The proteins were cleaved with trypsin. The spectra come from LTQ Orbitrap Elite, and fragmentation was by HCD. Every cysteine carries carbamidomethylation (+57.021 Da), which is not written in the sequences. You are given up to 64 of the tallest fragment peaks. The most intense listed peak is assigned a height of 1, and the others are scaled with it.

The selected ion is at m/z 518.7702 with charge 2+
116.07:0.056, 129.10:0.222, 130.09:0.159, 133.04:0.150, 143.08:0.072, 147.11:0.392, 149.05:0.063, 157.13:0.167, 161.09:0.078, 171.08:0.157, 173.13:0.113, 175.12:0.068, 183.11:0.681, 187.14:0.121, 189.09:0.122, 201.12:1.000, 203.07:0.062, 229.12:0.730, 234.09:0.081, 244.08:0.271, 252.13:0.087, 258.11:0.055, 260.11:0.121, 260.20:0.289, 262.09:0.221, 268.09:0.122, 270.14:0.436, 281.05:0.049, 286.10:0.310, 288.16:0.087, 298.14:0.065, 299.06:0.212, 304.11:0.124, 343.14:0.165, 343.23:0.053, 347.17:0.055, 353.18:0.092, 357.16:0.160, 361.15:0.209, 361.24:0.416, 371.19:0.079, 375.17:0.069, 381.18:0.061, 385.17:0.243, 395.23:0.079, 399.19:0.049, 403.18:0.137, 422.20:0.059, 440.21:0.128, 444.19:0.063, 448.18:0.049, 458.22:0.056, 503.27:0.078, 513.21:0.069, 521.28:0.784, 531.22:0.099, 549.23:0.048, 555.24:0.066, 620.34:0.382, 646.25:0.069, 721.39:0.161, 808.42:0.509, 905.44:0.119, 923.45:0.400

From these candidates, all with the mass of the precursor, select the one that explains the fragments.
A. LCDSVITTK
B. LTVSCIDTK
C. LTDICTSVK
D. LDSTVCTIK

The peptide is LDSTVCTIK (D). Matched fragment ions of the b and y series: 2 for A, 2 for B, 2 for C and 9 for D.

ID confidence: confident, 99%
Ion assignments:
129.10 y_1-H2O+
130.09 y_1-NH3+
133.04 immonium C(cam)
147.11 y_1+
161.09 ST-CO internal
171.08 ST-H2O internal
189.09 ST internal
201.12 a_2+
203.07 DS internal
229.12 b_2+
234.09 CT-CO internal
244.08 CT-H2O internal
252.13 y_4-H2O++
260.11 VC internal
260.20 y_2+
262.09 CT internal
286.10 DST-H2O internal
288.16 a_3+
298.14 b_3-H2O+
304.11 DST internal
343.14 TVC-H2O internal
343.23 y_3-H2O+
361.15 TVC internal
361.24 y_3+
375.17 CTI internal
399.19 b_4-H2O+
403.18 DSTV internal
448.18 STVC internal
503.27 y_4-H2O+
521.28 y_4+
620.34 y_5+
721.39 y_6+
808.42 y_7+
905.44 y_8-H2O+
923.45 y_8+